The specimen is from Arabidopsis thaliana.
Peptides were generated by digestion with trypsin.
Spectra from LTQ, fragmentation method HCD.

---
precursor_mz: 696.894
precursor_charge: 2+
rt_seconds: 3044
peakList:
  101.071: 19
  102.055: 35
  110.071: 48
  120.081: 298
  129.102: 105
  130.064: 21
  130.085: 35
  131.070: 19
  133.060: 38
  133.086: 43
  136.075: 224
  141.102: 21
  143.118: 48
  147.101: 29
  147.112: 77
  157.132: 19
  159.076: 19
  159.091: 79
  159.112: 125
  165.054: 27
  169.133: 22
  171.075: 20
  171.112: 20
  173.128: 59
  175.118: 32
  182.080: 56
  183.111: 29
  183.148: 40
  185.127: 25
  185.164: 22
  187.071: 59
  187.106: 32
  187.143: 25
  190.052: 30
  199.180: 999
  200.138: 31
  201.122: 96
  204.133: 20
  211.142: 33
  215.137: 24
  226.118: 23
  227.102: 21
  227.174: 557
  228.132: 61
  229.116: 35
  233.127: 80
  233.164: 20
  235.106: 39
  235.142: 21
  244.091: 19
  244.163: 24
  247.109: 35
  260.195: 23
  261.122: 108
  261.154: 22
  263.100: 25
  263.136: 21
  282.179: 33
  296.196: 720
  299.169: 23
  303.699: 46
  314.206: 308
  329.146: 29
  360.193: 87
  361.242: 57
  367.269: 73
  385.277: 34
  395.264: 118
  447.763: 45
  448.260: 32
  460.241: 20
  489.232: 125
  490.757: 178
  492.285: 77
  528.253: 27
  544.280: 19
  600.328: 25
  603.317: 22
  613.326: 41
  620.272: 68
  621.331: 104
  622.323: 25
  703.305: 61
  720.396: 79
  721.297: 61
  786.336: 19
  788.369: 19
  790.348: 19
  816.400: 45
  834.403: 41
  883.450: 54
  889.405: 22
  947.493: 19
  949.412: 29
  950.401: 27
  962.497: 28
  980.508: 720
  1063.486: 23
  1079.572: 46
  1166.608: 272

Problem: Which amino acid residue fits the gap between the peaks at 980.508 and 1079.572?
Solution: The distance between the peaks is 99.064, which fits the residue mass of valine (V), 99.068.

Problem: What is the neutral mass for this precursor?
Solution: Take the m/z, subtract 1.00728, multiply what remains by 2, and you get 1391.773 Da.

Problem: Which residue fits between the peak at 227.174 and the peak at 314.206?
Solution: For a gap of 87.032, the match is serine (S), with residue mass 87.032.

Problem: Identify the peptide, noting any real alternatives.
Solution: LISVPYVEMTLK
Confidence: 99%

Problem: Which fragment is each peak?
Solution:
a2: 199.180
b3-H2O: 296.196
y8: 980.508
b2: 227.174
b3: 314.206
y10: 1166.608
Y immonium: 136.075
y8++: 490.757
int. SV-CO: 159.112
int. PYVE: 489.232
b4-H2O: 395.264
int. PY: 261.122
y1-H2O: 129.102
y5: 621.331
int. IS: 201.122
int. VPY: 360.193
int. PY-CO: 233.127
y6: 720.396
y4: 492.285
y1: 147.112
int. PYVEM: 620.272
int. IS-CO: 173.128
y3: 361.242
y7: 883.450
y9: 1079.572
y1-NH3: 130.085
int. VE: 229.116
E immonium: 102.055
int. SV: 187.106
int. IS-H2O: 183.111
y8-H2O: 962.497
int. TL-CO: 187.143
int. TL: 215.137
y2: 260.195
y5-H2O: 603.317
int. YV: 263.136
int. YV-CO: 235.142

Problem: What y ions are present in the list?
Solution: y1, y2, y3, y4, y5, y6, y7, y8, y9 and y10.

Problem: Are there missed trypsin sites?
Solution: There are none.